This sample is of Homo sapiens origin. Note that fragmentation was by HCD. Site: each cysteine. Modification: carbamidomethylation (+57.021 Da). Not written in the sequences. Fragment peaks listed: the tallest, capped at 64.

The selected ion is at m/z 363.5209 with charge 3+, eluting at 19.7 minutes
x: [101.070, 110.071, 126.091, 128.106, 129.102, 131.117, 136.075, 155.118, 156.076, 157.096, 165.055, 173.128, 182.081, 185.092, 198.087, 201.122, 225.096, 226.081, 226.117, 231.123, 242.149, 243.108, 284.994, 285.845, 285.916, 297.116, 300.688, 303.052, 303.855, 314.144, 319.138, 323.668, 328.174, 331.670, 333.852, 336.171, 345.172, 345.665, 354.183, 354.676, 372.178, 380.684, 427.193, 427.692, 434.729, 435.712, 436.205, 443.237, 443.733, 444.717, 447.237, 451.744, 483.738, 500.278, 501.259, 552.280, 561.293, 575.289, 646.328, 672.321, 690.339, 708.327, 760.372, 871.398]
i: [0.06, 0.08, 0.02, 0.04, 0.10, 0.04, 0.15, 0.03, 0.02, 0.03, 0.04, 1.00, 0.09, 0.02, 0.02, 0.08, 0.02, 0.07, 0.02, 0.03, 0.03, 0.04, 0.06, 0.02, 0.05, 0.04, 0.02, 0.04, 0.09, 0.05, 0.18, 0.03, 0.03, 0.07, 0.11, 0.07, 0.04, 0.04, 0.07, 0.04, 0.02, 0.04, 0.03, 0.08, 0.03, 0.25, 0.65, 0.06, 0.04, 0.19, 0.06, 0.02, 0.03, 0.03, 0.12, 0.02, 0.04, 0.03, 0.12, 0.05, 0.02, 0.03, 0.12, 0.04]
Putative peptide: SLQNAQKHY
ID confidence: almost certain, 99%
Modified residues: none; Chemical formula: C47H73N15O15; Source protein: Structural maintenance of chromosomes protein 1A (SMC1A, Q14683); Residues: 318-326; Observed mass: 1087.541 Da; Order not fixed by the main ion series: none
Explained peaks:
ion	m/z
imm(Q)	101.070
imm(H)	110.071
imm(Y)	136.075
a(2)	173.128
y(1)	182.081
b(2)	201.122
LQ internal	242.149
QN internal	243.108
QNA internal	314.144
y(2)	319.138
y(5)^2	323.668
y(6)-17^2	372.178
y(6)^2	380.684
y(7)-17^2	436.205
y(7)^2	444.717
y(3)	447.237
y(8)^2	501.259
y(4)	575.289
y(5)	646.328
y(6)	760.372
y(7)-17	871.398